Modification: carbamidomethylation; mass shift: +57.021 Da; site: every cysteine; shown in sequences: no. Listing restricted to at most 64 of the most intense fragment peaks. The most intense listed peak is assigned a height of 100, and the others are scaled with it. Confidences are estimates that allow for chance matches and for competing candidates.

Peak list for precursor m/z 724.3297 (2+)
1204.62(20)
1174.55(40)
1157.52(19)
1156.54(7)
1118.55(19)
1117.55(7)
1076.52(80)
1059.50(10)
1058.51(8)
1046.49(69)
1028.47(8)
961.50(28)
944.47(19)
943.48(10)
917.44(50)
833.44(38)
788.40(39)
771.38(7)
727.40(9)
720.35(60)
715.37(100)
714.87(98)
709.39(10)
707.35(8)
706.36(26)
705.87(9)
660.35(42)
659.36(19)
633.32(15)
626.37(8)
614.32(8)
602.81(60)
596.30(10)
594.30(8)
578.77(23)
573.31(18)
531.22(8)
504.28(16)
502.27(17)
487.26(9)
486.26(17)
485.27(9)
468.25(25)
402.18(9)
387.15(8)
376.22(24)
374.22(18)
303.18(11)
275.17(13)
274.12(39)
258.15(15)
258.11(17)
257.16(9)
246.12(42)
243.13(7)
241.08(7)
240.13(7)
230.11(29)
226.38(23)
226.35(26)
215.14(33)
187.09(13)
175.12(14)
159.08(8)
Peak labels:
m/z 175.12: y1 +R
m/z 303.18: y2 +Q
m/z 374.22: y3 +A
m/z 502.27: y4 +Q
m/z 573.31: y5 +A
m/z 660.35: y6 +S
m/z 788.40: y7 +Q
m/z 917.44: y8 +E
m/z 1046.49: y9 +E
m/z 1174.55: y10 +Q
m/z 274.12: b2 +SW
m/z 402.18: b3 +Q
m/z 531.22: b4 +E
m/z 771.38: y7-NH3
m/z 1028.47: y9-H2O
m/z 1156.54: y10-H2O
m/z 1157.52: y10-NH3
m/z 578.77: y10-H2O(2+)
m/z 246.12: a2
m/z 387.15: internal QEE
What it could be: {"SWQEEQSAQAQR": 0.99}
PTMs: none
Chemical formula: C59H90N20O23
Share of listed intensity explained: 33%
Backbone bonds with an ion: 10 of 11
Probably co-isolated: ELKDQLSEQTQK (2+), giving b2 243.13, y2 275.17, y3 376.22, y4 504.28, b5 614.32, y5 633.32, y6 720.35, b6 727.40, y7 833.44, b8 943.48, y8 961.50, y9 1076.52, y10 1204.62

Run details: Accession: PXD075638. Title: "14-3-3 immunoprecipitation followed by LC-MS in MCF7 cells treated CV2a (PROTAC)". Species of origin: Homo sapiens. Conditions of this sample: strain: MCF7; material: cells; extract: pan-14-3-3 immunoprecipitation. Digest: trypsin. Acquisition: HCD on Orbitrap Exploris 480.